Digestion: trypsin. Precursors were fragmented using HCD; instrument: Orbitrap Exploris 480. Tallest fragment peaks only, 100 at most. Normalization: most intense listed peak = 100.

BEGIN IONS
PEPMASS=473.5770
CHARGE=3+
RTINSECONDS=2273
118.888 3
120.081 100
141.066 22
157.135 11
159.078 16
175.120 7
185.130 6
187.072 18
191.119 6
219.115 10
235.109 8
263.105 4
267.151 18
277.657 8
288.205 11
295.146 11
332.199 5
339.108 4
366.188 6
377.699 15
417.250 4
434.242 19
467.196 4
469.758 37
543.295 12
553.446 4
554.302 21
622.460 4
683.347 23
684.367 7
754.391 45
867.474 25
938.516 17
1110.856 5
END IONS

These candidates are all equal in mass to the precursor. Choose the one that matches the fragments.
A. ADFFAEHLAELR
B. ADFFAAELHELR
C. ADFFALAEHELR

C, ADFFALAEHELR. Matching b and y ions: 9 for A, 11 for B and 14 for C.

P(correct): 99%
Peak annotations:
ion	m/z
immonium F	120.081
AL-28 internal	157.135
a2	159.078
y1	175.120
AL internal	185.130
b2	187.072
FA-28 internal	191.119
FA internal	219.115
DF-28 internal	235.109
DF internal	263.105
FF-28 internal	267.151
y4^2	277.657
y2	288.205
FF internal	295.146
FAL internal	332.199
y6^2	377.699
y3	417.250
y7^2	434.242
y8^2	469.758
y9^2	543.295
y4	554.302
y5	683.347
y6	754.391
y7	867.474
y8	938.516